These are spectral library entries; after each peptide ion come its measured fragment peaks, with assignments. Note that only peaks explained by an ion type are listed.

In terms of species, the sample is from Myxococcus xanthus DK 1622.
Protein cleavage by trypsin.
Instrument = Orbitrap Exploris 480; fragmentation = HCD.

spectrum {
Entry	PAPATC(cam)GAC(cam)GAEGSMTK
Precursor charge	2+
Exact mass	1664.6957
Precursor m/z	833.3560
mz	Rel. Int.	annotation
1497.61	113	y15
1400.56	67	y14
1329.52	146	y13
1228.48	137	y12
1143.45	16	b12
1068.44	153	y11
1011.42	37	y10
940.39	87	y9
824.35	27	prec-H2O++
784.83	95	y16++
780.36	67	y8
776.32	12	y16-NH3++
775.82	12	y16-H2O++
749.31	999	y15++
740.31	128	y15-H2O++
726.32	17	b8
723.33	12	y7
665.26	49	y13++
656.26	12	y13-H2O++
652.30	38	y6
614.74	16	y12++
598.27	16	b6
580.25	14	b6-H2O
558.23	20	int. PATC(cam)GA
523.26	76	y5
438.24	32	b5
430.17	34	int. PATC(cam)
420.23	20	b5-H2O
379.20	24	y3
337.19	55	b4
309.19	16	a4
270.15	79	int. PAT
266.15	23	b3
252.13	34	int. PAT-H2O
}
Posterior probability: 99%